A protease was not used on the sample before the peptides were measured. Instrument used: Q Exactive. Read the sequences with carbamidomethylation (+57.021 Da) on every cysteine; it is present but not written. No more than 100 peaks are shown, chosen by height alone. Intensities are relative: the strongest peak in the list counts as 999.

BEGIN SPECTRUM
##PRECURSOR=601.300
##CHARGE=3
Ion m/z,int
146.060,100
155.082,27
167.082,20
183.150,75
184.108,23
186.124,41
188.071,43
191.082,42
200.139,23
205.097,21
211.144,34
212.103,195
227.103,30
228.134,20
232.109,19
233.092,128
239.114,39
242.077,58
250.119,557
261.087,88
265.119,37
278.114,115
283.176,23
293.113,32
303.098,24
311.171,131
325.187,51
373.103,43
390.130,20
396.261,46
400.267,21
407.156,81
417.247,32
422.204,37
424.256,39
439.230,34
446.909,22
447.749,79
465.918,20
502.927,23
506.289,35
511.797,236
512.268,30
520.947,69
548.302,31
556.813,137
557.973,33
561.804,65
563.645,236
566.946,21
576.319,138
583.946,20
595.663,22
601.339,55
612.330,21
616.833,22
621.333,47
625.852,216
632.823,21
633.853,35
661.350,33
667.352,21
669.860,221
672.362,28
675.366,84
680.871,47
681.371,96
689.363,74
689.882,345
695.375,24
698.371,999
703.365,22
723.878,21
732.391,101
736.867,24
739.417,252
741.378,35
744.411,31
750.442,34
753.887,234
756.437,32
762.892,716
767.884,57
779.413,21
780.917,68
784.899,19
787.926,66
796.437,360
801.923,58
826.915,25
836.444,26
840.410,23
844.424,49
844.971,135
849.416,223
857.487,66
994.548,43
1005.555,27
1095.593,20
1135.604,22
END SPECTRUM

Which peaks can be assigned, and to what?
m/z 417.25: y3+
m/z 506.29: y8++
m/z 556.81: y9++
m/z 621.33: y10++
m/z 669.86: y11++
m/z 698.37: y12++
m/z 465.92: y12+++
m/z 762.89: y13++
m/z 844.42: y14++
m/z 278.11: b2+
m/z 407.16: b3+
m/z 756.44: y6-NH3+
m/z 857.49: y7-NH3+
m/z 994.55: y8-NH3+
m/z 1095.59: y9-NH3+
m/z 548.30: y9-NH3++
m/z 612.33: y10-H2O++
m/z 661.35: y11-NH3++
m/z 689.36: y12-H2O++
m/z 753.89: y13-H2O++
m/z 261.09: b2-NH3+
m/z 390.13: b3-NH3+
m/z 250.12: a2+
m/z 155.08: internal GP
m/z 227.10: internal PE
m/z 239.11: internal TH
m/z 265.12: internal YE-CO
m/z 293.11: internal YE
m/z 439.23: internal HTSL

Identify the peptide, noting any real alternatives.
{"NYEGPETHTSLRRLE": "99%"}